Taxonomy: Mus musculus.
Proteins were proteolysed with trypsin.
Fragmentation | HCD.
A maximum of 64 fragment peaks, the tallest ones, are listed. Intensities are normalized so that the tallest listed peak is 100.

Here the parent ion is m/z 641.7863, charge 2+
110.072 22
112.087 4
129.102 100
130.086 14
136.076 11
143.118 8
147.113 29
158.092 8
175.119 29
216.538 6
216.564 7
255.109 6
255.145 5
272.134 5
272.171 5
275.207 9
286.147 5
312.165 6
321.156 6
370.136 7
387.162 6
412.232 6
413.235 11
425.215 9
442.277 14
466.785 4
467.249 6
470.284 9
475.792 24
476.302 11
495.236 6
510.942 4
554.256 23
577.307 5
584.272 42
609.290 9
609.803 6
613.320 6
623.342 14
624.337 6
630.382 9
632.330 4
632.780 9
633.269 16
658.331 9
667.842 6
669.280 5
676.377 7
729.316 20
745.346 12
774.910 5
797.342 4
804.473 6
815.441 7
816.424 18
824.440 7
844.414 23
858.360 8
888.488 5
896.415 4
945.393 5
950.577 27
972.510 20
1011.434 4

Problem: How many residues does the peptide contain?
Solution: 10 residues in total.

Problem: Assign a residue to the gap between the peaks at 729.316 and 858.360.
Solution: The residue matching the gap of 129.044 is glutamate (E), residue mass 129.043.

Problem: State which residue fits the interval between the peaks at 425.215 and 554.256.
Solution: The peaks are 129.041 apart, matching glutamate (E) with residue mass 129.043.

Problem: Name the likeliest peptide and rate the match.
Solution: DRDVQDESYR [very strong]

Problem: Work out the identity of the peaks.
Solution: [(112.09, "Imm-R-NH3"), (136.08, "Imm-Y"), (158.09, "y1-NH3"), (175.12, "y1"), (255.11, "b2-NH3"), (272.13, "b2"), (321.16, "y2-NH3"), (370.14, "b3-NH3"), (387.16, "b3"), (425.22, "y3"), (554.26, "y4"), (584.27, "y9++"), (632.78, "precursor-H2O++"), (633.27, "precursor-NH3++"), (669.28, "y5"), (729.32, "b6"), (797.34, "y6"), (858.36, "b7"), (896.42, "y7"), (945.39, "b8"), (1011.43, "y8")]